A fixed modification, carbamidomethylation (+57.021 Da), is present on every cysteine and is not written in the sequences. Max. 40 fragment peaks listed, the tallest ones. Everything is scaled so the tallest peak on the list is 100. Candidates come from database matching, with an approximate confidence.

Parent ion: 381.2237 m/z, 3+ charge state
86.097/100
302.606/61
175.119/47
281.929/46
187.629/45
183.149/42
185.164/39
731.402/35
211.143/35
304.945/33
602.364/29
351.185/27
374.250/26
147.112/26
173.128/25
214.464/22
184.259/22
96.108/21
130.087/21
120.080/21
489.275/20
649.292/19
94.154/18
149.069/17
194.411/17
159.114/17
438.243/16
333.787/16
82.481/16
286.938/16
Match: TPIVELDAKR [0.99]
Elemental formula: C50H88N14O16; Error: -0.9 ppm; Matched intensity: 34%; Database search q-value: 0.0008; Protein match: Threonine synthase (ASPBRDRAFT_43453, A0A1L9UKJ6); Observed mass: 1140.649 Da; Order not fixed by the main ion series: T1-V4, A8-K9
Peak annotations:
86.10  imm. L/I
175.12  y(1)+
187.63  y(3)++
374.25  y(3)+
489.28  y(4)+
602.36  y(5)+
731.40  y(6)+

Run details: Sample source (organism): Aspergillus brasiliensis CBS 101740. The sample: strain: CBS 101740; material: conidia; treatment: untreated control; dose: 0 J/cm2. Proteins were cut into peptides with trypsin. Acquired on Q Exactive HF.